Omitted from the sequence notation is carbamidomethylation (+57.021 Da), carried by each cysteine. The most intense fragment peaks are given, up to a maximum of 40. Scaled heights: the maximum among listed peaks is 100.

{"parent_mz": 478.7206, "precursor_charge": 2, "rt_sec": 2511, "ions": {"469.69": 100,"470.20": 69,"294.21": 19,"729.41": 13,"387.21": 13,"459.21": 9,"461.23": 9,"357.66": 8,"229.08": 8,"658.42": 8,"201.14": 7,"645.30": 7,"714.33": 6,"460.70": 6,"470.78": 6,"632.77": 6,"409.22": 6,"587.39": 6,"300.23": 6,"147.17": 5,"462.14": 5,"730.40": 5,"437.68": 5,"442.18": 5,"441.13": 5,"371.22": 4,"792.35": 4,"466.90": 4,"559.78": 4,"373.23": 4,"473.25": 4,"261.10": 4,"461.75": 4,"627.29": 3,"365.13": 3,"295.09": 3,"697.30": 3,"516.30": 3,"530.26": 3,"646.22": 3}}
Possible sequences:
1. ELSM[Oxidation]ADFK [firm]
Chemical formula: C41H65N9O15S; Error: -5.7 ppm; Bonds covered: 5 of 7; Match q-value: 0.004; Protein: Glutathione peroxidase (AB1Y20_021877, A0AB34JNL6); Measured neutral mass: 955.427 Da
Explained peaks: 147.17 y1, 294.21 y2, 357.66 y6++, 409.22 y3, 459.21 b4-H2O, 469.69 parent-H2O++, 530.26 b5-H2O, 627.29 y5, 645.30 b6-H2O, 646.22 b6-H2O 13C, 697.30 y6-NH3, 714.33 y6, 792.35 b7-H2O

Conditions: Sample source (organism): Prymnesium parvum. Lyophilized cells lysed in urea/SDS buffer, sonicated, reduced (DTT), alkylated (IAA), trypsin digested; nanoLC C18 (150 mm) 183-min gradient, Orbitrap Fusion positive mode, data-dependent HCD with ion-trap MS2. Sample details: strain: 12B1; material: lyophilized cell pellet; extract: tryptic peptides (urea/SDS lysate). Digested with trypsin. Peptides were fragmented with CID and the spectra were recorded on Orbitrap Fusion. Fragment masses are of low resolution, good to about 0.5 m/z.